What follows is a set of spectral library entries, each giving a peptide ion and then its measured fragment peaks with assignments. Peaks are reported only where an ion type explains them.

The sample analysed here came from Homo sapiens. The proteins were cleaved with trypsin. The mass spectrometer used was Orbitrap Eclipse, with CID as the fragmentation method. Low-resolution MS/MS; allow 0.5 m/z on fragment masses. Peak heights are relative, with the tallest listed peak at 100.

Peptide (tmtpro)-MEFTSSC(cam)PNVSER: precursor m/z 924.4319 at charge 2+
(408.27 15.5) "a1"
(436.24 32.8) "b1"
(565.30 63.0) "b2"
(684.40 26.4) "a3"
(701.40 68.3) "y6"
(712.40 42.4) "b3"
(813.45 49.7) "b4"
(861.40 28.7) "y7"
(882.49 14.4) "b5-H2O"
(900.46 31.8) "b5"
(915.24 26.1) "p-H2O++"
(948.39 31.3) "y8"
(969.47 18.4) "b6-H2O"
(987.47 22.2) "b6"
(1035.42 54.1) "y9"
(1129.53 27.2) "b7-H2O"
(1136.47 67.5) "y10"
(1137.54 18.4) "y10 isotope"
(1147.52 61.6) "b7"
(1283.56 100.0) "y11"
(1284.54 23.1) "y11 isotope"
(1358.59 15.7) "b9"
(1412.59 90.4) "y12"
(1413.65 28.8) "y12 isotope"
(1457.70 29.5) "b10"
(1673.77 28.0) "b12"
Posterior probability: 99%

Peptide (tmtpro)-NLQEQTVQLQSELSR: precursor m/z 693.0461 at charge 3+
(262.19 9.8) "y2"
(375.25 26.0) "y3"
(471.90 4.1) "y8-H2O++"
(480.98 7.2) "y8++"
(504.26 16.1) "y4"
(505.29 4.1) "y4 isotope"
(509.91 30.5) "b6++"
(530.50 5.3) "y9++"
(532.36 4.3) "b2"
(550.44 100.0) "b7-H2O++"
(559.42 32.1) "b7++"
(591.30 31.8) "y5"
(592.36 13.8) "y5 isotope"
(614.54 9.5) "b8-H2O++"
(623.48 14.3) "b8++"
(660.43 11.6) "b3"
(661.44 4.1) "b3 isotope"
(680.09 61.1) "b9++"
(701.38 4.5) "y6-H2O"
(719.37 28.9) "y6"
(720.37 10.1) "y6 isotope"
(744.07 17.9) "b10++"
(764.52 4.7) "y13-H2O++"
(787.68 31.9) "b11++"
(789.47 5.0) "b4"
(832.47 20.2) "y7"
(833.47 9.2) "y7 isotope"
(843.14 21.4) "b12-H2O++"
(852.18 12.7) "b12++"
(908.72 43.5) "b13++"
(917.50 7.0) "b5"
(952.23 21.9) "b14++"
(960.53 36.7) "y8"
(961.52 18.2) "y8 isotope"
(1018.55 4.9) "b6"
(1059.56 8.1) "y9"
(1117.61 22.4) "b7"
(1118.61 10.9) "b7 isotope"
Posterior probability: 99%

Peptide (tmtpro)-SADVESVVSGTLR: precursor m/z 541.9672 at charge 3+
(389.27 3.6) "y3"
(428.28 4.6) "y4-H2O"
(438.37 9.8) "b6-H2O++"
(446.28 32.6) "y4"
(487.85 100.0) "b7-H2O++"
(496.89 28.1) "b7++"
(533.32 17.7) "y5"
(534.30 4.6) "y5 isotope"
(578.31 2.4) "b3"
(589.91 71.6) "b9++"
(632.35 36.2) "y6"
(633.35 12.0) "y6 isotope"
(677.32 2.8) "b4"
(731.39 2.8) "y7"
(806.37 2.6) "b5"
(818.47 2.0) "y8"
(875.40 8.5) "b6-H2O"
(876.36 3.0) "b6-H2O isotope"
(893.39 2.5) "b6"
Posterior probability: 99%

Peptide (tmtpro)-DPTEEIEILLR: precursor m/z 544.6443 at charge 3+
(175.18 4.8) "y1"
(288.28 33.5) "y2"
(378.88 7.6) "y6++"
(401.31 19.4) "y3"
(438.81 27.8) "b5++"
(443.29 9.0) "y7++"
(495.36 53.4) "b6++"
(508.09 14.1) "y8++"
(514.40 25.7) "y4"
(515.35 6.2) "y4 isotope"
(517.34 11.9) "b2"
(559.86 28.9) "b7++"
(616.41 68.8) "b8++"
(618.36 8.4) "b3"
(643.42 47.3) "y5"
(644.46 9.8) "y5 isotope"
(672.96 100.0) "b9++"
(729.30 22.3) "b4-H2O or b10++"
(756.52 10.5) "y6"
(876.40 26.8) "b5"
(877.40 6.8) "b5 isotope"
(885.48 5.5) "y7"
Posterior probability: 99%